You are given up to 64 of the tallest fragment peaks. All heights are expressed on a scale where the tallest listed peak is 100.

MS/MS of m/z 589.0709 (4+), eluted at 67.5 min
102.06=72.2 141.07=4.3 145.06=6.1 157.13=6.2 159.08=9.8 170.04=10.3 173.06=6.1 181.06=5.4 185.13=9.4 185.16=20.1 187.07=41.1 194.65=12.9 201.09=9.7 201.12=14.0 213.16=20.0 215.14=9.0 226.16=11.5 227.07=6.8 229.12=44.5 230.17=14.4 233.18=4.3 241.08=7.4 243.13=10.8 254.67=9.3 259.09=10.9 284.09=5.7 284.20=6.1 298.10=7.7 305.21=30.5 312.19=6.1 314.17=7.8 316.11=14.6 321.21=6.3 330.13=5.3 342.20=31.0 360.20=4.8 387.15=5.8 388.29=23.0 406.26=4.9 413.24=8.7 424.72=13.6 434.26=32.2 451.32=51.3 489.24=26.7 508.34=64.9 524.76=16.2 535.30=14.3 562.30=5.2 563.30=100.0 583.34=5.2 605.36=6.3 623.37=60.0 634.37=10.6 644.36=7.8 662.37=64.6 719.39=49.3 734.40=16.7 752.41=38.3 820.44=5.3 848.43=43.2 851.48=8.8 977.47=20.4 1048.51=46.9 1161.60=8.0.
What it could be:
1. (+304.21)-EEVGEEAIVELVEN(+0.98)GK(+304.21) | high
Formula: C90[13C]14H171N19[15N]4O37; Theoretical neutral mass: 2352.2557 Da; Explained intensity: 87%; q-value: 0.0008; Species: Homo sapiens; Neutral mass: 2352.254 Da; Order not shown by the fragments: V9-L11
Marked peaks: Imm-E at 102.06, internal N(+0.98)G-28 at 145.06, internal AI-28 at 157.13, internal GE-28 at 159.08, internal N(+0.98)G at 173.06, internal AI at 185.13, internal IV-28 at 185.16, internal GE at 187.07, internal EA at 201.09, internal EV-28 at 201.12, internal IV at 213.16, internal EL-28 at 215.14, y1^2+ at 226.16, internal EV at 229.12, internal EE-18 at 241.08, internal EL at 243.13, y2^2+ at 254.67, internal EE at 259.09, internal AIV at 284.20, internal GEE-18 at 298.10, cleaved tag at 305.21, y3^2+ at 312.19, internal EAI at 314.17, internal GEE at 316.11, internal EEA at 330.13, internal IVE at 342.20, internal GEEA at 387.15, a1 at 406.26, internal EAIV at 413.24, b1 at 434.26, y1 at 451.32, y2 at 508.34, a2 at 535.30, b2 at 563.30, y3-18 at 605.36, y3 at 623.37, a3 at 634.37, b3-18 at 644.36, b3 at 662.37, b4 at 719.39, y4-18 at 734.40, y4 at 752.41, a5 at 820.44, b5 at 848.43, y5 at 851.48, b6 at 977.47, b7 at 1048.51, b8 at 1161.60

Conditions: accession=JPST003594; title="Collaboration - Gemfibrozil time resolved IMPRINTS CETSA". In terms of species, the sample is from Homo sapiens. The sample: strain: PC3; fraction: 18. Protein cleavage by trypsin. Acquisition: HCD on Q Exactive.